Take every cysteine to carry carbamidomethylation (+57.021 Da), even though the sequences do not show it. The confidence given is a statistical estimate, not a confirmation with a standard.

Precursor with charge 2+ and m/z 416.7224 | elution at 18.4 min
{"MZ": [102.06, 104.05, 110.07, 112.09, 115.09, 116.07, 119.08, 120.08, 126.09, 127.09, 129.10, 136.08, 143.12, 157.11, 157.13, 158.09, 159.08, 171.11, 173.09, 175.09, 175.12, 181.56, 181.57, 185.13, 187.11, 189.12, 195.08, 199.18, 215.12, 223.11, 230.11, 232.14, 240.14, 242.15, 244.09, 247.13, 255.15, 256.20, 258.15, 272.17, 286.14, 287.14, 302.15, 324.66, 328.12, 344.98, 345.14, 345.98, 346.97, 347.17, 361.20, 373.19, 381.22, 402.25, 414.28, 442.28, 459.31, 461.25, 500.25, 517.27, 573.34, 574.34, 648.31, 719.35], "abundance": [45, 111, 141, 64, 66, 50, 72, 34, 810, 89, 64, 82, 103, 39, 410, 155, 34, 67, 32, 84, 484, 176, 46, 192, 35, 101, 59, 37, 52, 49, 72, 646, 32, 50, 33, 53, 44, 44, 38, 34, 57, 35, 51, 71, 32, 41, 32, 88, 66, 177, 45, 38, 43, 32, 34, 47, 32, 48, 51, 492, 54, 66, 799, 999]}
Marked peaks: 175.12 (y1 +R) | 232.14 (y2 +G) | 347.17 (y3 +D) | 517.27 (y4 +K(+42.01)) | 648.31 (y5 +M) | 324.66 (y5^2+) | 719.35 (y6 +A) | 185.13 (b2 +IA) | 157.11 (y1-18) | 158.09 (y1-17) | 215.12 (y2-17) | 500.25 (y4-17) | 157.13 (a2) | 258.15 (int K(+42.01)D-28) | 286.14 (int K(+42.01)D) | 302.15 (int MK(+42.01)) | 373.19 (int AMK(+42.01)) | 104.05 (M immonium) | 112.09 (R-17 immonium) | 126.09 (K(ac)-17 immonium) | 143.12 (K(ac) immonium)
Putative IDs:
- IAMK(+42.01)DGR | 99%
Elemental formula: C34H61N11O11S
Matched intensity: 71%
Backbone bonds with an ion: 6 of 6
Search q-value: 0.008
From protein: Ribosome biogenesis protein ENP2 (ENP2, P48234)
Location: 534-540
Organism: Saccharomyces cerevisiae

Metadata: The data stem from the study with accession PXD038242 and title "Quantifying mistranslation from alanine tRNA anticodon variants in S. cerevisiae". The sample derives from Saccharomyces cerevisiae. Experimental condition: material: cells; medium: medium lacking leucine and uracil. Digestion was done with trypsin. Mass spectrometer Orbitrap Eclipse, fragmentation HCD.